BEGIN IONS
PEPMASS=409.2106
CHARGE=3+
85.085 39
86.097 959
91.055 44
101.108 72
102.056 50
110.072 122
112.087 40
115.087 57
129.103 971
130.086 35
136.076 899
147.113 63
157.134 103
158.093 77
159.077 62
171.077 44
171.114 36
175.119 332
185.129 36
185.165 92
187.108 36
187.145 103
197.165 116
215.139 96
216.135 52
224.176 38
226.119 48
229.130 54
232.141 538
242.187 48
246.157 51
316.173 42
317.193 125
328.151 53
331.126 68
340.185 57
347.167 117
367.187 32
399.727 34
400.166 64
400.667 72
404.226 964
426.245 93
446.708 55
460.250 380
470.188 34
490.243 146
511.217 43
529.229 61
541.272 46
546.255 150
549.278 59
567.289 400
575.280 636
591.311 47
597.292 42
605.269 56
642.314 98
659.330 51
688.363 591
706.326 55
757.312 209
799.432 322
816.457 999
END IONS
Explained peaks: 86.10 (immonium L/I); 101.11 (immonium K); 102.06 (immonium E); 112.09 (immonium R-NH3); 136.08 (immonium Y); 158.09 (y1-NH3); 175.12 (y1); 216.14 (b2); 229.13 (y2-NH3); 246.16 (y2); 317.19 (y3); 331.13 (int SEN); 404.23 (y4); 446.71 (b8-NH3²⁺); 529.23 (b5-NH3); 546.26 (b5); 549.28 (y5-H2O); 567.29 (y5); 642.31 (b6-NH3)
Leading candidate: SKSENLYSAAR, 0.98
Chemical formula: C51H84N16O19 | Calculated mass: 1224.6099 Da | Precursor mass error: +0.1 ppm | Share of listed intensity explained: 40% | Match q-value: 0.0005

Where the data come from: The biological source of the sample is Enterobacter cloacae. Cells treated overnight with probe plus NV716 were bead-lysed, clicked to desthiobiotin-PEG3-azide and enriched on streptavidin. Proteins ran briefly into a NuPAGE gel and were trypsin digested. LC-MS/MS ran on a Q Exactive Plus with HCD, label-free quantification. The proteins were cleaved with trypsin. The mass spectrometer was Q Exactive Plus. Note that fragments of known charge are reported as if singly charged.